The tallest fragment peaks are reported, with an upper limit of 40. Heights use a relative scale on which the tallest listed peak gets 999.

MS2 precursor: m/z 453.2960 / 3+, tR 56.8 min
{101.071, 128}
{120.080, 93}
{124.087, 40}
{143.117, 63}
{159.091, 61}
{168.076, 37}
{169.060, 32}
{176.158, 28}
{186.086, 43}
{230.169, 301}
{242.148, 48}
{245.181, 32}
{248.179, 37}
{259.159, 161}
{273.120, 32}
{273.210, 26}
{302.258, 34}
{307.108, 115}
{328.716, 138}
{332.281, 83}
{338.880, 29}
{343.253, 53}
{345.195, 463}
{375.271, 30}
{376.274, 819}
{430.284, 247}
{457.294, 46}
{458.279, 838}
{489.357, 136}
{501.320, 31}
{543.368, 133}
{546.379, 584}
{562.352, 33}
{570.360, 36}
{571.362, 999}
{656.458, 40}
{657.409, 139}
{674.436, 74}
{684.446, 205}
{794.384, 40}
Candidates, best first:
#1 [+229.1629]-DILLQGLK[+229.1629], probability 0.99
PTMs: a TMT 6/10/11-plex tag on the N-terminus and a TMT 6/10/11-plex tag on K8; Calculated mass: 1356.8746 Da; Share of listed intensity explained: 80%; Bonds covered: 7 of 7; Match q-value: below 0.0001; Protein: Serine/threonine-protein kinase VRK1 (Vrk1, Q80X41); Protein's organism: Mus musculus; Stretches of unproven order: none
Fragment annotation:
m/z 101.071: Imm-Q
m/z 186.086: internal QG
m/z 230.169: tag ion
m/z 242.148: internal LQ
m/z 245.181: y2(2+)
m/z 345.195: b1
m/z 376.274: y1
m/z 430.284: a2
m/z 458.279: b2
m/z 489.357: y2
m/z 543.368: a3
m/z 546.379: y3
m/z 571.362: b3
m/z 657.409: y4-17
m/z 674.436: y4
m/z 684.446: b4

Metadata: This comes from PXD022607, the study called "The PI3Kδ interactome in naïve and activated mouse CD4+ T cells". Sample origin: Mus musculus. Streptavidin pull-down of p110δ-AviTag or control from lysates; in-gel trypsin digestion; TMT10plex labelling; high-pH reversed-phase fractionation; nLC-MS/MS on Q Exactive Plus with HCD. Conditions of this sample: material: CD4+ T cell blasts; extract: streptavidin affinity purification; mixed: p110δ-AviTag vs control pull-down, unstimulated vs TCR-stimulated. Digestion: trypsin. Peptides were fragmented with HCD and the spectra were recorded on Q Exactive Plus.